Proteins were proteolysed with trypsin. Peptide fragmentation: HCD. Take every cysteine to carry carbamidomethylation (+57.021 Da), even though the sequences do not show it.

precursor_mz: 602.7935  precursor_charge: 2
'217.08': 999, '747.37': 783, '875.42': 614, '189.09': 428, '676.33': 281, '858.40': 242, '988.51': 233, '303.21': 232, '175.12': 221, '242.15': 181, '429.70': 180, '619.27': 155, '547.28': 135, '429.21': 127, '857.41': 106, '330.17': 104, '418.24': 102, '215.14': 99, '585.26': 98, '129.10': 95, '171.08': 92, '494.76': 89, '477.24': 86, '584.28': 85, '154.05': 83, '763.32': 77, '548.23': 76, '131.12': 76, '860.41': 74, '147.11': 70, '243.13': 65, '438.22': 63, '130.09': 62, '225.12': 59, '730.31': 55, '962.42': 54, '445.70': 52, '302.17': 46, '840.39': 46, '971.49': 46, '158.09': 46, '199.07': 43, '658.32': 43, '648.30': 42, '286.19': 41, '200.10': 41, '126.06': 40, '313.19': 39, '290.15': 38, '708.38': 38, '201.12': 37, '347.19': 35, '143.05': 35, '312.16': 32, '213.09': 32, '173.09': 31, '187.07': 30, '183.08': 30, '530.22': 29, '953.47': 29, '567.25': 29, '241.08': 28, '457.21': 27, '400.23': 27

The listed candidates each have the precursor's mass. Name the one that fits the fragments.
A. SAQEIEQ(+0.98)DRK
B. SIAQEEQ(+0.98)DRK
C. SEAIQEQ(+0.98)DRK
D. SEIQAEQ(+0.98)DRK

SEIQAEQ(+0.98)DRK, candidate D.

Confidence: confident, 99%
Fragment annotation: 217.08 = b2, 747.37 = y6, 875.42 = y7, 189.09 = a2, 676.33 = y5, 858.40 = y7-NH3, 988.51 = y8, 303.21 = y2, 242.15 = IQ internal, 429.70 = y7-NH3(2+), 547.28 = y4, 429.21 = y7-H2O(2+), 857.41 = y7-H2O, 330.17 = b3, 418.24 = y3, 215.14 = EI-CO internal, 129.10 = y1-H2O, 494.76 = y8(2+), 147.11 = y1, 243.13 = EI internal, 438.22 = y7(2+), 130.09 = y1-NH3, 225.12 = EI-H2O internal, 302.17 = a3, 971.49 = y8-NH3, 199.07 = b2-H2O, 658.32 = y5-H2O, 286.19 = y2-NH3, 200.10 = QA internal, 313.19 = IQA internal, 312.16 = b3-H2O, 530.22 = EQ(+0.98)DR internal, 400.23 = y3-H2O